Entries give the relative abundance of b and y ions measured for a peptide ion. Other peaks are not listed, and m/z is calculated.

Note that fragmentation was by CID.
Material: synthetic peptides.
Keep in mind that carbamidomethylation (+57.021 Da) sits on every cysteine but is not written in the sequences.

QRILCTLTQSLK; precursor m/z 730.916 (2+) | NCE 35
[
260.1969 / 18 (y2)
285.1670 / 16 (b2)
345.2133 / 8 (y6 2+)
347.2289 / 43 (y3)
398.2510 / 16 (b3)
443.2524 / 13 (b7 2+)
475.2875 / 20 (y4)
475.7524 / 19 (y8 2+)
511.3351 / 38 (b4)
532.2944 / 7 (y9 2+)
576.3351 / 59 (y5)
601.3215 / 100 (b10 2+)
657.8635 / 82 (b11 2+)
666.8870 / 70 (y11 2+)
671.3657 / 41 (b5)
689.4192 / 77 (y6)
772.4134 / 41 (b6)
790.4669 / 37 (y7)
885.4975 / 96 (b7)
950.4976 / 52 (y8)
986.5452 / 56 (b8)
1063.5817 / 33 (y9)
1114.6038 / 62 (b9)
1176.6656 / 31 (y10)
1201.6357 / 65 (b10)
1314.7198 / 92 (b11)
1332.7667 / 26 (y11)
]

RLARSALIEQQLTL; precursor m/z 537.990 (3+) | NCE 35
[
171.1184 / 1 (b3 2+)
233.1496 / 18 (y2)
249.1690 / 1 (b4 2+)
270.1924 / 1 (b2)
292.6850 / 1 (b5 2+)
328.2036 / 4 (b6 2+)
341.2296 / 1 (b3)
346.2336 / 2 (y3)
384.7456 / 1 (b7 2+)
441.2876 / 5 (b8 2+)
474.2922 / 2 (y4)
497.3307 / 1 (b4)
505.8089 / 5 (b9 2+)
569.8382 / 5 (b10 2+)
584.3627 / 1 (b5)
602.3508 / 1 (y5)
633.8675 / 20 (b11 2+)
655.3998 / 1 (b6)
690.4095 / 74 (b12 2+)
728.4301 / 1 (y13 2+)
740.9333 / 100 (b13 2+)
844.4775 / 1 (y7)
957.5615 / 1 (y8)
1010.6105 / 1 (b9)
1115.6306 / 1 (y10)
]

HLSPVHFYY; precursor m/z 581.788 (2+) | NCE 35
[
182.0812 / 2 (y1)
218.1212 / 1 (b4 2+)
251.1503 / 29 (b2)
315.1396 / 1 (y4 2+)
336.1848 / 49 (b6 2+)
338.1823 / 6 (b3)
345.1445 / 18 (y2)
409.7190 / 100 (b7 2+)
413.2001 / 1 (y6 2+)
435.2350 / 1 (b4)
456.7162 / 1 (y7 2+)
491.2507 / 86 (b8 2+)
492.2129 / 30 (y3)
513.2582 / 1 (y8 2+)
534.3035 / 17 (b5)
629.2719 / 8 (y4)
671.3624 / 28 (b6)
728.3402 / 1 (y5)
818.4308 / 23 (b7)
825.3930 / 9 (y6)
912.4250 / 39 (y7)
981.4941 / 3 (b8)
1025.5090 / 6 (y8)
]